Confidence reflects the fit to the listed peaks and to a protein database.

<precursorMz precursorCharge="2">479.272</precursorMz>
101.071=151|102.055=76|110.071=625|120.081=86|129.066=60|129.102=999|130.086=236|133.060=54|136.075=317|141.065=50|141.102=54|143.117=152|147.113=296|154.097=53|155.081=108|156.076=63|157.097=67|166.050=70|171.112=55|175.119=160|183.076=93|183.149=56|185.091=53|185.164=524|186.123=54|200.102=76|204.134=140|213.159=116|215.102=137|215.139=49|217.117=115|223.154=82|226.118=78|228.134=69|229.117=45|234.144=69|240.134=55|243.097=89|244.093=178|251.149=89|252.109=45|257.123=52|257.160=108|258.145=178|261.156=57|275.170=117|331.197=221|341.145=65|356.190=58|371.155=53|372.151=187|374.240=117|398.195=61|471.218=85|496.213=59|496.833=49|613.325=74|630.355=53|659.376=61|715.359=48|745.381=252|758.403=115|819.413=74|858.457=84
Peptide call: VLDQQVQK (0.99)
Mods: none
Theoretical neutral mass: 956.5291 Da
Explained intensity: 44%
Backbone bonds with an ion: 6 of 7
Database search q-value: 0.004
Observed mass: 956.529 Da
Peptide ends: one end was not made by the enzyme
Residues the ladder does not order: none
Fragment ions:
147.113 y1
275.170 y2
374.240 y3
630.355 y5
745.381 y6
858.457 y7
213.159 b2
129.102 y1-H2O
130.086 y1-NH3
257.160 y2-H2O
258.145 y2-NH3
613.325 y5-NH3
185.164 a2
356.190 internal QQV
372.151 internal DQQ
471.218 internal DQQV
101.071 immonium Q

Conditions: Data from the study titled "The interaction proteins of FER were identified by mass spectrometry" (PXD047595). Sampled organism(s): Arabidopsis thaliana. Bead-bound IP proteins denatured in GdmCl, filter-aided (10 kDa) trypsin digestion, C18 StageTip desalting; nano-LC C18 90 min gradient on Q Exactive Plus, top-20 DDA HCD. Sample conditions: genotype: FER-GFP transgenic; treatment: FER-GFP pull-down. The proteins underwent trypsin digestion. Mass spectrometer: Q Exactive Plus. Fragmentation method: HCD.